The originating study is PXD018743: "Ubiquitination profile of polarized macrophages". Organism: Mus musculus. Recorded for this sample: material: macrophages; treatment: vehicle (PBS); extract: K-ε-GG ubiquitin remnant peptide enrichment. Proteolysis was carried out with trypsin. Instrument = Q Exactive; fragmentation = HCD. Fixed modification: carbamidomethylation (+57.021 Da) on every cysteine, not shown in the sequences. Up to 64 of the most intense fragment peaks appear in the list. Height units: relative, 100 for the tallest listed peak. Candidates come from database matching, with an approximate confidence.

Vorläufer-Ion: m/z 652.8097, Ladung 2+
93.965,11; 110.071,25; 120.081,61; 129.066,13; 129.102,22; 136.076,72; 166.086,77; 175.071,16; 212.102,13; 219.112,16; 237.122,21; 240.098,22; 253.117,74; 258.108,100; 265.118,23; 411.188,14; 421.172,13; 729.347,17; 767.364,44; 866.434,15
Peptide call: SSTYVK[+114.0429]NGTSF [0.99]
Mods: a diglycine remnant of ubiquitin on K6 | Share of listed intensity explained: 79% | Bonds covered: 6 of 10 | From protein: Cathepsin D (Ctsd, P18242) | Observed mass: 1303.605 Da
Peaks accounted for:
b3-H2O 258.108
y1 166.086
y2 253.117
imm Y 136.076
imm F 120.081
y6 767.364
int. TY 265.118
int. TY-CO 237.122
b2 175.071
y7 866.434
y4 411.188
b4-H2O 421.172